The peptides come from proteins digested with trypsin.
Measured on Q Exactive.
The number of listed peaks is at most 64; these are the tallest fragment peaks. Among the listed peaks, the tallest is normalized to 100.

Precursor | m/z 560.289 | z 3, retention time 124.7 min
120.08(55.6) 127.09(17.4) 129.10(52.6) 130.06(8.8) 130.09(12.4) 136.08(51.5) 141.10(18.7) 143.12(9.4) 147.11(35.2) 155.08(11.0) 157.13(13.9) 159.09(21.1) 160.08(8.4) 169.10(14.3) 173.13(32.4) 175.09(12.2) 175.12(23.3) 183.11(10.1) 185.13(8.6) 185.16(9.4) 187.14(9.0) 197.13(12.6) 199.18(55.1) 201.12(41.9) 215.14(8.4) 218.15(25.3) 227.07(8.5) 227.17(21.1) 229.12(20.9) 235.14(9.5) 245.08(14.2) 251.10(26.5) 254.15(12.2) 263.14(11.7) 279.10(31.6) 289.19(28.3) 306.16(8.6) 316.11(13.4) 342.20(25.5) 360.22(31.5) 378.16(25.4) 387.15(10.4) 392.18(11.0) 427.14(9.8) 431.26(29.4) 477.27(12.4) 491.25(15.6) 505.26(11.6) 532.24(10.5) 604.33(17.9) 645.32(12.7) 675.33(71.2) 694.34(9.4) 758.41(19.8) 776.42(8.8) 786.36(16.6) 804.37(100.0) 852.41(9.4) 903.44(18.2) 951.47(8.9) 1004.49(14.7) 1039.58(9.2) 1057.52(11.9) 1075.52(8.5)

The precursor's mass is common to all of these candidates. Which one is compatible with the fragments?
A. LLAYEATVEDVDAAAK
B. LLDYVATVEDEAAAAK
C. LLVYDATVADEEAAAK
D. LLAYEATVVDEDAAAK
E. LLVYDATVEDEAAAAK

Option B, LLDYVATVEDEAAAAK.

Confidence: almost certain
Peak identities: y1-H2O 129.10 | y1-NH3 130.09 | imm. Y 136.08 | y1 147.11 | a2 199.18 | y2-NH3 201.12 | y2 218.15 | int. ED-H2O 227.07 | b2 227.17 | int. LD 229.12 | int. YV-CO 235.14 | int. ED 245.08 | int. DY-CO 251.10 | int. YV 263.14 | int. DY 279.10 | y3 289.19 | int. DEA 316.11 | b3 342.20 | y4 360.22 | int. DYV 378.16 | int. DEAA 387.15 | int. LDY 392.18 | y5 431.26 | a4 477.27 | int. LDYV 491.25 | b4 505.26 | b5 604.33 | y7 675.33 | b7-H2O 758.41 | b7 776.42 | y8-H2O 786.36 | y8 804.37 | y9 903.44 | y10 1004.49 | y11-H2O 1057.52 | y11 1075.52